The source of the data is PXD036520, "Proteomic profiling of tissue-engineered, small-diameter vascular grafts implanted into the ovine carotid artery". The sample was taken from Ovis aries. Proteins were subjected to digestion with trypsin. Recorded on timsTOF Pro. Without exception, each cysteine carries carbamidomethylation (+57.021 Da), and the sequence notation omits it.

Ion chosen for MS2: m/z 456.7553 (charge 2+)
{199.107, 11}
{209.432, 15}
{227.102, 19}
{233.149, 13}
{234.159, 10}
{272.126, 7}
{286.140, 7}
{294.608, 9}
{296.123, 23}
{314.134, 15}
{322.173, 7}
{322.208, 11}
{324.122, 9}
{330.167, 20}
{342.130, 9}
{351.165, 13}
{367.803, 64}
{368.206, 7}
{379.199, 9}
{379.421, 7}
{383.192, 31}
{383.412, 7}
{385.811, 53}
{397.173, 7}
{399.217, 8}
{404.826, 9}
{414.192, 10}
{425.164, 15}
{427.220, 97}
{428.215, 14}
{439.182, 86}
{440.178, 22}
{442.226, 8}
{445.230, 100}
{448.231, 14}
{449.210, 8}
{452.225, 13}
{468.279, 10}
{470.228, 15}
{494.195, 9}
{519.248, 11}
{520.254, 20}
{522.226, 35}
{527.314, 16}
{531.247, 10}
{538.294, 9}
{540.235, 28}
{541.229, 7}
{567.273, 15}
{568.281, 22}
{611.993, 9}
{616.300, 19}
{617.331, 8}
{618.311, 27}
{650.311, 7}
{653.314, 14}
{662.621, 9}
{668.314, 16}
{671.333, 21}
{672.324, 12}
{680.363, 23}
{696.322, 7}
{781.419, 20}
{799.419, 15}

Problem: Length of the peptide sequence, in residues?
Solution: Number of residues: 8.

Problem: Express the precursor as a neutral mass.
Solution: (m/z − 1.00728) × 2 = 911.496 Da.

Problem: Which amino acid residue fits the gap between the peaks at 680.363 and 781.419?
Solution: The spacing of 101.056 matches threonine (T), whose residue mass is 101.048.

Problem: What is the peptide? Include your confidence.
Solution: LKPEPDTL (confidence 95%)

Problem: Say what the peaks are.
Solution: 233.149 (y2), 296.123 (int(PDT-H2O)), 314.134 (int(PDT)), 330.167 (y3-H2O), 342.130 (int(EPD)), 427.220 (y4-H2O), 439.182 (int(PEPD)), 445.230 (y4), 468.279 (b4), 540.235 (int(PEPDT)), 653.314 (y6-H2O), 671.333 (y6), 680.363 (b6), 781.419 (b7), 799.419 (y7)

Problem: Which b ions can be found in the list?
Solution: b4, b6 and b7.

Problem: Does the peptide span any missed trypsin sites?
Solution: None present.

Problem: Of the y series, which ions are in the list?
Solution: y2, y4, y6 and y7.

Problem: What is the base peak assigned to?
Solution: m/z 445.230 is assigned as y4, that is, the last 4 residues (PDTL), charge 1+.